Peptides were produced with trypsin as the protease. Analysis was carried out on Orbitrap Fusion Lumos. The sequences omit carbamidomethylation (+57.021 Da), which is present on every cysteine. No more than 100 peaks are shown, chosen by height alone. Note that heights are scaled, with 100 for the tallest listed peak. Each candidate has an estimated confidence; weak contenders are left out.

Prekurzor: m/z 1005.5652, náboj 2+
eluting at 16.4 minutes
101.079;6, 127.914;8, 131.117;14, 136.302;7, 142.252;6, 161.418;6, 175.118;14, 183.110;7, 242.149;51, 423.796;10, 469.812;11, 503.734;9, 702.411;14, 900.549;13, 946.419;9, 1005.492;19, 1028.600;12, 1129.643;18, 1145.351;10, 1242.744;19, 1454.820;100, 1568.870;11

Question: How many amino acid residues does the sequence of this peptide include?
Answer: Its length is 18 residues.

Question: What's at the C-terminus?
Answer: R = arginine.

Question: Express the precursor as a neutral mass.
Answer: 2009.116 Da, i.e. (m/z − 1.00728) × 2.

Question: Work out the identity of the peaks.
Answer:
175.118 y1
242.149 b2
702.411 y6
900.549 y8
1028.600 y9
1129.643 y10
1242.744 y11
1454.820 y13
1568.870 y14

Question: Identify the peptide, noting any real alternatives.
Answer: LQVTNPDLTQVVSLVVER, probability 0.99

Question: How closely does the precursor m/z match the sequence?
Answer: The mass error is +0.1 ppm, as the calculated m/z is 1005.5651.

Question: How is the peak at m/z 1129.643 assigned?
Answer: The ion y10 gives the peak at m/z 1129.643; it corresponds to the last 10 residues (TQVVSLVVER), charge 1+.

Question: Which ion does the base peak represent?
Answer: Ion y13 is the peak at m/z 1454.820: the last 13 residues (PDLTQVVSLVVER), charge 1+.

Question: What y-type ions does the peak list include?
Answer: y1, y6, y8, y9, y10, y11, y13 and y14.